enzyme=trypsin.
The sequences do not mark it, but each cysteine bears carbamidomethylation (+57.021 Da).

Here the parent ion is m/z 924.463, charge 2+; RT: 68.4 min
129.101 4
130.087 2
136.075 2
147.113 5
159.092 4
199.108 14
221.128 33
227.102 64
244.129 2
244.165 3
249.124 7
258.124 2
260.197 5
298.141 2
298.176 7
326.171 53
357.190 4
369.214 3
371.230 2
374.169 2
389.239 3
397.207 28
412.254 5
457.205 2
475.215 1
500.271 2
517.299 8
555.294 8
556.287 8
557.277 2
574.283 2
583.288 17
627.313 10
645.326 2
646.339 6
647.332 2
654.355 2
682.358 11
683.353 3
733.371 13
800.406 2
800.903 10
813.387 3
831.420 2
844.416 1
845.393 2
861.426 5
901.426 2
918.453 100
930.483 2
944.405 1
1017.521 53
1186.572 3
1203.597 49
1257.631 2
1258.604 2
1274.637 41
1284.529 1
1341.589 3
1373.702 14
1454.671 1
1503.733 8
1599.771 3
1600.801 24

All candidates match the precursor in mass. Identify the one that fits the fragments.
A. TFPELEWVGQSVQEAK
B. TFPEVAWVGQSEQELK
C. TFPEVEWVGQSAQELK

Answer: B, TFPEVAWVGQSEQELK.

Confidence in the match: 0.99
Ion assignments: 129.10 = y1-18 | 130.09 = y1-17 | 147.11 = y1 | 159.09 = imm. W | 199.11 = internal PE-28 | 221.13 = a2 | 227.10 = internal PE | 249.12 = b2 | 258.12 = internal AW | 260.20 = y2 | 326.17 = internal PEV | 357.19 = internal VAW | 371.23 = y3-18 | 374.17 = internal FPE | 389.24 = y3 | 397.21 = internal PEVA | 457.21 = b4-18 | 475.22 = b4 | 500.27 = y4-17 | 517.30 = y4 | 574.28 = b5 | 583.29 = internal PEVAW | 627.31 = b6-18 | 645.33 = b6 | 646.34 = y5 | 682.36 = internal PEVAWV | 733.37 = y6 | 800.41 = y14^2 | 813.39 = b7-18 | 861.43 = y7 | 901.43 = y8-17 | 918.45 = y8 | 1017.52 = y9 | 1186.57 = y10-17 | 1203.60 = y10 | 1274.64 = y11 | 1373.70 = y12